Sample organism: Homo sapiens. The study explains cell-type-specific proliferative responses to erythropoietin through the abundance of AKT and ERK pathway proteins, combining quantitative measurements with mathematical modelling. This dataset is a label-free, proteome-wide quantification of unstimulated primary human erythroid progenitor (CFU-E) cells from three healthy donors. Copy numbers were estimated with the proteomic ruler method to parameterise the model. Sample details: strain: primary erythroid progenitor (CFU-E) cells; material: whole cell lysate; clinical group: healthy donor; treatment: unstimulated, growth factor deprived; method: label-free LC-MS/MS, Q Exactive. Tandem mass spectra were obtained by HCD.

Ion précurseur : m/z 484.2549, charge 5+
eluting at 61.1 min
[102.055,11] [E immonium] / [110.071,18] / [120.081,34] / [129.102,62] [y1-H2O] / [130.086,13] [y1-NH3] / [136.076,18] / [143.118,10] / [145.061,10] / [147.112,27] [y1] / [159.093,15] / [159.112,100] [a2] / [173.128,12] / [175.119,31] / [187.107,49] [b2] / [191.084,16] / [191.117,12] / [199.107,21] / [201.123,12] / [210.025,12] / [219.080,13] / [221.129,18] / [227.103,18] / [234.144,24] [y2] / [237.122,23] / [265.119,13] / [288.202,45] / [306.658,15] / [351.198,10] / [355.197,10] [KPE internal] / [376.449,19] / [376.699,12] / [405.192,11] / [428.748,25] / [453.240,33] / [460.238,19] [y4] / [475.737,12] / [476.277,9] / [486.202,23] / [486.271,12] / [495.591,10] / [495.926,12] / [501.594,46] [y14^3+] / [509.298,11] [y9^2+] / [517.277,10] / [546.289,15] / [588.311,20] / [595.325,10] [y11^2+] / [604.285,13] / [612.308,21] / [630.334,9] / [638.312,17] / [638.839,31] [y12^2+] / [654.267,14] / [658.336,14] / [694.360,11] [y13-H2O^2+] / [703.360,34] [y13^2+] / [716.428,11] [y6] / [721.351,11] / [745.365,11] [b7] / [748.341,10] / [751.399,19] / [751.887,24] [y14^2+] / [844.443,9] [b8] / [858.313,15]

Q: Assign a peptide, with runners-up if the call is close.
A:
1. SVLSKDDVAPESGDTTVKKPESK (confident, 99%)

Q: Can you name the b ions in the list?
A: b2, b7 and b8.

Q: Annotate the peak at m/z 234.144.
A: Ion: y2. m/z: 234.144. Corresponds to the last 2 residues (SK), charge 1+.